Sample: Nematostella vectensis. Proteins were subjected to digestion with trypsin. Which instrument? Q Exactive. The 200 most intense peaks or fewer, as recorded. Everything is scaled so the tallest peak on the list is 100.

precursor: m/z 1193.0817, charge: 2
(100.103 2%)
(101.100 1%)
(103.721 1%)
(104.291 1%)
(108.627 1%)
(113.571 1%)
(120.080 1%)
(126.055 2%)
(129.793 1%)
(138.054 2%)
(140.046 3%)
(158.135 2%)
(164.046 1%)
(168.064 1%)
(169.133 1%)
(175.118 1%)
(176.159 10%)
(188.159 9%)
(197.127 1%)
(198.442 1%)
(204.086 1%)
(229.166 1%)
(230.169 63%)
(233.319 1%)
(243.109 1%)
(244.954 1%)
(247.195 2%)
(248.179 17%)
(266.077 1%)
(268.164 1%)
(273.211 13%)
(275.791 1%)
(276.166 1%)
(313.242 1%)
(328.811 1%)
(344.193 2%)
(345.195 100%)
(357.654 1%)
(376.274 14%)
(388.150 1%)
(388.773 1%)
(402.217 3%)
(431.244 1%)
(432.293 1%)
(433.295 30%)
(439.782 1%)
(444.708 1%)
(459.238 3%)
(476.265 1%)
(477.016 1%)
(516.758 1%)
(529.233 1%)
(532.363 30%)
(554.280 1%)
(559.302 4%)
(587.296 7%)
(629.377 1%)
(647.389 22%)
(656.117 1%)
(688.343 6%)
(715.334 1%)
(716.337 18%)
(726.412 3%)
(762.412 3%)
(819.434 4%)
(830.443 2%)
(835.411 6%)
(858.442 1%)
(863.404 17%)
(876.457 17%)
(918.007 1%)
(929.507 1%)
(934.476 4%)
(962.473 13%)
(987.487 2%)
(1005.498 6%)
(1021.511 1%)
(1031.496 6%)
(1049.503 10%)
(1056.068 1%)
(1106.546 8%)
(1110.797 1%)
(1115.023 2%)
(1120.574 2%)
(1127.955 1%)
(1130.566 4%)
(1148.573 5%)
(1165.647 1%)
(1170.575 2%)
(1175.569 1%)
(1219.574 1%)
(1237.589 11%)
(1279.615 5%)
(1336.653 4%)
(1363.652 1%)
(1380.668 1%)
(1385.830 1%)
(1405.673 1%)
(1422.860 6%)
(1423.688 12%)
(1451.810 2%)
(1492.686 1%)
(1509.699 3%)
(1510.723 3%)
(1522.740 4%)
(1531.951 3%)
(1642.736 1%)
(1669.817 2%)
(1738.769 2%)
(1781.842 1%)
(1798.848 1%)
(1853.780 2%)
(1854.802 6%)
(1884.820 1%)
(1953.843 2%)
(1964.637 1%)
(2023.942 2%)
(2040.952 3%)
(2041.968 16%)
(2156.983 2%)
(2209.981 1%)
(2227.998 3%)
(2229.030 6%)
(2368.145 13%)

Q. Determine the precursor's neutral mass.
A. By the relation M = (m/z − 1.00728) × 2, M is 2384.149 Da.

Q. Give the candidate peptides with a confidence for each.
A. (tmt)-N(deam)GGQEFVSVMTEGGDDVGK(tmt) (firm, 99%)

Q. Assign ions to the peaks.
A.
* 376.274 = y_1+
* 433.295 = y_2+
* 532.363 = y_3+
* 647.389 = y_4+
* 762.412 = y_5+
* 819.434 = y_6+
* 876.457 = y_7+
* 1005.498 = y_8+
* 1106.546 = y_9+
* 1237.589 = y_10+
* 1336.653 = y_11+
* 1423.688 = y_12+
* 1522.740 = y_13+
* 1669.817 = y_14+
* 835.411 = y_14++
* 1798.848 = y_15+
* 2040.952 = y_18+
* 345.195 = b_1+
* 402.217 = b_2+
* 459.238 = b_3+
* 587.296 = b_4+
* 716.337 = b_5+
* 863.404 = b_6+
* 962.473 = b_7+
* 1049.503 = b_8+
* 1148.573 = b_9+
* 1279.615 = b_10+
* 1380.668 = b_11+
* 1509.699 = b_12+
* 1738.769 = b_15+
* 1853.780 = b_16+
* 629.377 = y_4-H2O+
* 858.442 = y_7-H2O+
* 987.487 = y_8-H2O+
* 1219.574 = y_10-H2O+
* 1405.673 = y_12-H2O+
* 1781.842 = y_15-NH3+
* 2023.942 = y_18-NH3+
* 1031.496 = b_8-H2O+
* 1130.566 = b_9-H2O+
* 1492.686 = b_12-NH3+
* 431.244 = a_3+
* 559.302 = a_4+
* 688.343 = a_5+
* 934.476 = a_7+
* 1021.511 = a_8+
* 1120.574 = a_9+
* 243.109 = int(GGQ)
* 120.080 = imm F
* 230.169 = cleaved tag